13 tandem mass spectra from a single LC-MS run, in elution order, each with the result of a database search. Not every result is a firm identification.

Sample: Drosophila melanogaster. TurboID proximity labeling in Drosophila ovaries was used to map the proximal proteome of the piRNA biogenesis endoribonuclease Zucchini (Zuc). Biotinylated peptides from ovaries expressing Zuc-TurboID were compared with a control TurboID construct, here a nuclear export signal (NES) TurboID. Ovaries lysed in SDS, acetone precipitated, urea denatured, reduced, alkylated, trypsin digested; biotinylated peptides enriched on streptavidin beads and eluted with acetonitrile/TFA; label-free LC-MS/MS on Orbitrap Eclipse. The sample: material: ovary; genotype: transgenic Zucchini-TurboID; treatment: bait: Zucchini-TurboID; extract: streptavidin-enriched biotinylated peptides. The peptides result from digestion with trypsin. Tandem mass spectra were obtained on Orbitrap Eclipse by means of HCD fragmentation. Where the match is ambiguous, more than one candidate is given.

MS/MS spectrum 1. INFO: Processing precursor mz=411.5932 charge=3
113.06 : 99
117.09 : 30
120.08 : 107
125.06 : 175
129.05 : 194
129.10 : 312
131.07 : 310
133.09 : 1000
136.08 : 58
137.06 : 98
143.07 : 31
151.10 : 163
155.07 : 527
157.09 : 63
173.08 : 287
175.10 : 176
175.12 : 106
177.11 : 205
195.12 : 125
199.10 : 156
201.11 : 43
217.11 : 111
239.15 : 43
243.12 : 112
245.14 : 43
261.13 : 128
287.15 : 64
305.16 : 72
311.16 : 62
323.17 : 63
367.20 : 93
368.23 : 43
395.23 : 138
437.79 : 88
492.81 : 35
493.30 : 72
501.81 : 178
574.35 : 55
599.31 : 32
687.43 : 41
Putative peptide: TKQAVIFLRR via the M+1 peak (prob. 0.80)
Matched peaks: 120.08 immonium F; 175.12 y1; 437.79 y7++; 493.30 y8-NH3++; 501.81 y8++; 574.35 y4-NH3; 687.43 y5-NH3

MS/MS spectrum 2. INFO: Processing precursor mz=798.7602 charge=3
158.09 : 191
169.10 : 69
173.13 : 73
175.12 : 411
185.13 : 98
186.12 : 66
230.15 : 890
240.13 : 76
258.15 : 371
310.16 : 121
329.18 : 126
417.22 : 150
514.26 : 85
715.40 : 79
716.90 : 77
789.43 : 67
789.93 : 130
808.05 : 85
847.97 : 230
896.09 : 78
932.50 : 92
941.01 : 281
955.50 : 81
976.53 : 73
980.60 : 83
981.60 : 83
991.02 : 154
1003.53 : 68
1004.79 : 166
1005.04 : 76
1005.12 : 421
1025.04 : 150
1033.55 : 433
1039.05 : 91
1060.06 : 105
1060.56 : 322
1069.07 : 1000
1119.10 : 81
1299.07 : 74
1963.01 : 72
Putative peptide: (+57.02)-TVAGGAWVYSTTAAASVRSAVRR (prob. 0.40)
Matched peaks: 158.09 y1-NH3; 175.12 y1; 230.15 a2; 240.13 b2-H2O; 258.15 b2; 329.18 b3; 514.26 b6; 716.90 y14++; 789.43 y15-H2O++; 789.93 y15-NH3++; 847.97 y16++; 932.50 y17-NH3++; 941.01 y17++; 976.53 y18++; 1005.04 y19++; 1025.04 y20-NH3++; 1033.55 y20++; 1060.06 y21-H2O++; 1060.56 y21-NH3++; 1069.07 y21++

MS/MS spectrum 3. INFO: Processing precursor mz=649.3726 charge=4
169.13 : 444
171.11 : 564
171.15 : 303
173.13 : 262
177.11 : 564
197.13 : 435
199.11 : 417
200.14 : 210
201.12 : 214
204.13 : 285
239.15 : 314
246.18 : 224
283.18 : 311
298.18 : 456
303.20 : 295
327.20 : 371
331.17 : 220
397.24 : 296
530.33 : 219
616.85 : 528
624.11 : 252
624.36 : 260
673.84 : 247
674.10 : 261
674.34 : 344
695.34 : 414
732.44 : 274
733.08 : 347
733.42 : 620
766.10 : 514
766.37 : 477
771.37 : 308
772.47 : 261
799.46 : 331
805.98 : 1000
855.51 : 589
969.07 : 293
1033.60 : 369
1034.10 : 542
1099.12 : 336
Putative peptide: TPVVMENLVFHRATILNKNAVVK via the M+1 peak (prob. 0.99)
Modified residues: none
Backbone bonds with an ion: 13 of 22
Matched peaks: 169.13 internal-PV-CO; 171.11 a2; 173.13 y3++; 197.13 internal-PV; 199.11 b2; 246.18 y2; 298.18 b3; 327.20 internal-NLV; 397.24 b4; 530.33 y5; 732.44 y13++; 733.08 y19+++; 733.42 y19+++ M+1; 766.10 y20+++; 771.37 b7; 772.47 y7; 805.98 y14++; 855.51 y15++; 969.07 y17++; 1033.60 y18++; 1034.10 y18++ M+1; 1099.12 y19++

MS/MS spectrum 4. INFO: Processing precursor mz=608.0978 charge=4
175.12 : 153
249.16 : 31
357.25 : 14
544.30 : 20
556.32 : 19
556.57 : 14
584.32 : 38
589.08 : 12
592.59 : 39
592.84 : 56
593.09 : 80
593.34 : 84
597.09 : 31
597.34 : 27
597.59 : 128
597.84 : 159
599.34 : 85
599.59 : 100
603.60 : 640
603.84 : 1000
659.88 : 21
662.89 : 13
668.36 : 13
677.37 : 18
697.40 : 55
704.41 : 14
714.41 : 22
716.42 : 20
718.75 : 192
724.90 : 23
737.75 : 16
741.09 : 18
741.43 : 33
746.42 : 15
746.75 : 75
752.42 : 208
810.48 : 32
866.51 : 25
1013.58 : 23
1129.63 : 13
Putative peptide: FVETKRN(+0.98)DVVILFTAHSLPLK via the M+1 peak (prob. 0.30) or FVETKRNDVVILFTAHSLPLK via the M+2 peak (prob. 0.05)
A deamidated peptide is hard to tell from a heavier isotope of the unmodified one.
Matched peaks (best match): 357.25 y3; 603.60 prec-NH3++++; 603.84 prec-NH3++++ M+1; 866.51 y8; 1013.58 y9

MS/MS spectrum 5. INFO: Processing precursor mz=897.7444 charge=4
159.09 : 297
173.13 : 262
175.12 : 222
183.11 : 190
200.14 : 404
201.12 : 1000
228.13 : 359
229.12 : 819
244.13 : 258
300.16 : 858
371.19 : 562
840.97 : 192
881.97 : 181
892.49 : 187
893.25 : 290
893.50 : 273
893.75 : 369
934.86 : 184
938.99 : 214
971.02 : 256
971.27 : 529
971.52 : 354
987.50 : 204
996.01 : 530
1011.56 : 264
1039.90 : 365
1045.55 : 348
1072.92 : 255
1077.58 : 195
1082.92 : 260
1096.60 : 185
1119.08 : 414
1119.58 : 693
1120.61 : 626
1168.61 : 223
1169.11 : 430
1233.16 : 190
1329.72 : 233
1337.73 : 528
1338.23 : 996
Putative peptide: DLAAVSLDKPIKVFVNNNQQVAFNLRQEFIR via the M+1 peak (prob. 0.90)
Modified residues: none
Backbone bonds with an ion: 13 of 30
Matched peaks: 175.12 y1; 200.14 internal-QV-CO; 201.12 a2; 228.13 internal-QV; 229.12 b2; 244.13 internal-DK; 300.16 b3; 371.19 b4; 881.97 y14++; 934.86 y23+++; 938.99 y15++; 987.50 y16-NH3++; 996.01 y16++; 1039.90 y26+++; 1045.55 y17++; 1072.92 y27+++; 1096.60 y28+++; 1119.08 y18++; 1119.58 y18++ M+1; 1168.61 y19++; 1169.11 y19++ M+1; 1337.73 y22++; 1338.23 y22++ M+1

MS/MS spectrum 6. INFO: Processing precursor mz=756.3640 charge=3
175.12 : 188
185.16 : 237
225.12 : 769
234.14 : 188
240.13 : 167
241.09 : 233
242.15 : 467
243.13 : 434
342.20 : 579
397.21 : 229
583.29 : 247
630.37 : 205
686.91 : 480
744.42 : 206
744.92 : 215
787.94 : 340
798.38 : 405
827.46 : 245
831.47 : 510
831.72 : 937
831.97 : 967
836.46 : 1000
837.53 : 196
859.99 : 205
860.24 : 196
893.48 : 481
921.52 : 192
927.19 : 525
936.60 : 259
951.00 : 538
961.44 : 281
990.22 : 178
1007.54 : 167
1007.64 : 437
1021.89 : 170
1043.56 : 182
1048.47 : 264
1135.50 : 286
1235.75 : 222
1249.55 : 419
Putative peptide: GNSVAAFVASINSSYSQWYSK via the M+1 peak (prob. 0.90)
Modified residues: none
Backbone bonds with an ion: 8 of 20
Matched peaks: 234.14 y2; 241.09 b3-H2O; 397.21 y3; 583.29 y4; 798.38 y6; 961.44 y7; 1048.47 y8; 1135.50 y9; 1249.55 y10

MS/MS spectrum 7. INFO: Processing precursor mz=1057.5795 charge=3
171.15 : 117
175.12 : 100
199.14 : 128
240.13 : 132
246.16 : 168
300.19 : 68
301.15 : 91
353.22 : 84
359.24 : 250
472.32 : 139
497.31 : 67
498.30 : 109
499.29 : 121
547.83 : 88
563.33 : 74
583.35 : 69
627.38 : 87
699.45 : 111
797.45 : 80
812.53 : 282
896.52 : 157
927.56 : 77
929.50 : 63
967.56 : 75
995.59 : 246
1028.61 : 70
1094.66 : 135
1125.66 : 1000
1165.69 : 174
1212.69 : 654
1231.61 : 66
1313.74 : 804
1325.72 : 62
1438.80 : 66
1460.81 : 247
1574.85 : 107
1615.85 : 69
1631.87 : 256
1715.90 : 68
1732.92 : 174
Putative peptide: VVTAQKPTAVVAC(+57.02)LTGNFTSPTDLNLIIAR (prob. 0.99)
Modified residues: carbamidomethylation on C13
Precursor error: -0.1 ppm
Backbone bonds with an ion: 24 of 29
Specificity: one end was not made by the enzyme
Matched peaks: 171.15 a2; 175.12 y1; 199.14 b2; 246.16 y2; 300.19 b3; 301.15 internal-TAQ; 353.22 b4-H2O; 359.24 y3; 472.32 y4; 498.30 b10++; 499.29 b5; 547.83 b11++; 563.33 y10++; 583.35 b12++; 627.38 b6; 699.45 y6; 812.53 y7; 896.52 b9; 927.56 y8; 929.50 b18++; 995.59 b10; 1028.61 y9; 1094.66 b11; 1125.66 y10; 1165.69 b12; 1212.69 y11; 1313.74 y12; 1325.72 b13; 1438.80 b14; 1460.81 y13; 1574.85 y14; 1631.87 y15; 1715.90 y16-NH3; 1732.92 y16

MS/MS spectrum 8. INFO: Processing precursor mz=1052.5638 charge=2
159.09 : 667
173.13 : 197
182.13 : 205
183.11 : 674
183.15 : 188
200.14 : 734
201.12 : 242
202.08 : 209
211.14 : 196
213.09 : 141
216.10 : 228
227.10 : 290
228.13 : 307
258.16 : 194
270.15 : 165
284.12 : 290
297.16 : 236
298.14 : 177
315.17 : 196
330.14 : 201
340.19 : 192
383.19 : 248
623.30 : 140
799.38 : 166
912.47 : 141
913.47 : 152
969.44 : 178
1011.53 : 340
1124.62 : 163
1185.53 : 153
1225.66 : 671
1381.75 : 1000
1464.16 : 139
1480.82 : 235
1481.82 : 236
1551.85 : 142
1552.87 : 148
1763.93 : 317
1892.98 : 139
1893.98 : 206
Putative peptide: IPEPDAVGVTIVLLTC(+57.02)SYR via the M+1 peak (prob. 0.99)
Modified residues: carbamidomethylation on C16
Backbone bonds with an ion: 10 of 18
Matched peaks: 183.15 a2; 211.14 b2; 228.13 internal-AVG; 284.12 internal-PDA; 340.19 b3; 383.19 internal-PDAV; 623.30 b6; 799.38 y6; 912.47 y7; 913.47 y7 M+1; 1011.53 y8; 1124.62 y9; 1225.66 y10; 1381.75 y12; 1480.82 y13; 1481.82 y13 M+1; 1551.85 y14; 1763.93 y16; 1892.98 y17; 1893.98 y17 M+1

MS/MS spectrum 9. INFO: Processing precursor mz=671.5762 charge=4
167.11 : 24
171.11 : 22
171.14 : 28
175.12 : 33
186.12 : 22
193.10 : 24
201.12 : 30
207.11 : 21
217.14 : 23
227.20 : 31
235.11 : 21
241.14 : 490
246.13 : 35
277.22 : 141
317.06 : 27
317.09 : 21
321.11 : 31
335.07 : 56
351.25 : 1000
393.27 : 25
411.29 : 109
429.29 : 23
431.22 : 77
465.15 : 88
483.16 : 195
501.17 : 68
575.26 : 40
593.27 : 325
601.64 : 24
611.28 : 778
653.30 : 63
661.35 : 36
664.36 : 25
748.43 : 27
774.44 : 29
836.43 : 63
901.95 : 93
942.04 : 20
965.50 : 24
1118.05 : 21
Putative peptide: SSC(+57.02)LGEFVMC(+57.02)IAHTGTRLLASTDR via the M+1 peak (prob. 0.60)
Matched peaks: 175.12 y1; 317.09 b3-H2O; 601.64 y16+++; 664.36 y12++; 836.43 y15++; 901.95 y16++; 1118.05 y20++

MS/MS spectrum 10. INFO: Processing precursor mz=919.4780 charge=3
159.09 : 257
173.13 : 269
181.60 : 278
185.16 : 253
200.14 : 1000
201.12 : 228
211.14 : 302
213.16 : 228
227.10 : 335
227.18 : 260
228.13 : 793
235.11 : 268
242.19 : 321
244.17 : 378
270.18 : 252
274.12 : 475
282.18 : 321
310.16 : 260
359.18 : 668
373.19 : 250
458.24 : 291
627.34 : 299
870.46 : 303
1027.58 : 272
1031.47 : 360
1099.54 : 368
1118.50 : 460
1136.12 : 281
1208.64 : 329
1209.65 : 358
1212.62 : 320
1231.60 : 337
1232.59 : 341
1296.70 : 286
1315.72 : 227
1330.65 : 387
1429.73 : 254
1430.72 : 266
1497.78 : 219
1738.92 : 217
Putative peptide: (+57.02)-GLMVVTGSESPIVVVLSGSMEPAFHR (prob. 0.35)
Matched peaks: 200.14 a2; 228.13 b2; 359.18 b3; 458.24 b4; 627.34 y5; 1031.47 y9; 1118.50 y10; 1231.60 y11; 1330.65 y12; 1429.73 y13; 1430.72 y13 M+1; 1738.92 y16

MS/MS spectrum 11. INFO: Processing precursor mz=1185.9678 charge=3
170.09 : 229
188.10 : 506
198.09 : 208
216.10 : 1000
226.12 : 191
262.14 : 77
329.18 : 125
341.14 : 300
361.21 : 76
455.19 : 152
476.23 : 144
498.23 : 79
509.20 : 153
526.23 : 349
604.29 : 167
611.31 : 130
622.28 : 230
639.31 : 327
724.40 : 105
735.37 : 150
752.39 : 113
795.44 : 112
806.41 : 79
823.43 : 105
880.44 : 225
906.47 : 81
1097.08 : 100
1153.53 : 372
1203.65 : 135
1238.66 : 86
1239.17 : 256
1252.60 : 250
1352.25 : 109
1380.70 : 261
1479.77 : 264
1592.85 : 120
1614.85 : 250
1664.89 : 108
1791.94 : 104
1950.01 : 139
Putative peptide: (+57.02)-SALPQDNALLATLAGLGTGAAIVKVGTDYIQDVDK (prob. 0.35)
Matched peaks: 188.10 a2; 198.09 b2-H2O; 216.10 b2; 226.12 internal-PQ; 262.14 y2; 329.18 b3; 341.14 internal-PQD; 361.21 y3; 455.19 internal-PQDN; 476.23 y4; 498.23 y8++; 526.23 internal-PQDNA; 604.29 y5; 639.31 internal-PQDNAL; 880.44 y7; 1153.53 y10; 1238.66 y25++; 1252.60 y11; 1380.70 y12; 1479.77 y13; 1592.85 y14; 1791.94 y17; 1950.01 y19

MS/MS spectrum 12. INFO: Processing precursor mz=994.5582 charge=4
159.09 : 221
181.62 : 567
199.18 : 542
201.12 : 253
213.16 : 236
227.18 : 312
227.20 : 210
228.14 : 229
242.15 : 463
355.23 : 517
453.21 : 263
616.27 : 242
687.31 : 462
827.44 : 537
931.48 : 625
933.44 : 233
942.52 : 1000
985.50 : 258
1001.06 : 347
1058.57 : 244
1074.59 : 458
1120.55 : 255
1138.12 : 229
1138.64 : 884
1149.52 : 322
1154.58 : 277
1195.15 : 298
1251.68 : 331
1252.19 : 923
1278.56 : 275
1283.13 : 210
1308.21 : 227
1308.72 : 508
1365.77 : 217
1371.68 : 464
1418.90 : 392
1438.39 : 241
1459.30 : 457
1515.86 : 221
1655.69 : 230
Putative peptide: LLQFEGGLSITSLIINGAFGVSKTFNKPVPITADQAVK via the M+1 peak (prob. 0.55)
Matched peaks: 199.18 a2; 227.18 b2; 228.14 internal-GGL; 355.23 b3; 942.52 y9; 1058.57 b10; 1138.12 y22++; 1138.64 y11; 1195.15 y23++; 1251.68 y24++; 1252.19 y24++ M+1; 1308.21 y25++; 1308.72 y25++ M+1

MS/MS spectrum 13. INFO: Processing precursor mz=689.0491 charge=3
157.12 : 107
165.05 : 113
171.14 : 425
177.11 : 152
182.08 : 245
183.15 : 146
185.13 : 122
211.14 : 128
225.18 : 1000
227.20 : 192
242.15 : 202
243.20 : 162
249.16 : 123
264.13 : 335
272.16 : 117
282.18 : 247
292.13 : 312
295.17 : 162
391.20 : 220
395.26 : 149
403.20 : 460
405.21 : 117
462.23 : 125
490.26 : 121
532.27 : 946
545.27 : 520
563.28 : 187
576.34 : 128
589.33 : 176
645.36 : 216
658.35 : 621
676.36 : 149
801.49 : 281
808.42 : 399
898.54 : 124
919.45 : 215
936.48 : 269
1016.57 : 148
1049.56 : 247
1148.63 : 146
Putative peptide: (+57.02)-SFVATIIQVLQYLPSSNK (prob. 0.70)
Matched peaks: 183.15 internal-LP-CO; 211.14 internal-LP; 242.15 internal-IQ; 264.13 a2; 272.16 internal-VAT; 292.13 b2; 391.20 b3; 405.21 internal-LQY; 462.23 b4; 532.27 y5; 545.27 b5-H2O; 563.28 b5; 645.36 y6; 658.35 b6-H2O; 676.36 b6; 808.42 y7; 919.45 y8-NH3; 936.48 y8; 1016.57 b9; 1049.56 y9; 1148.63 y10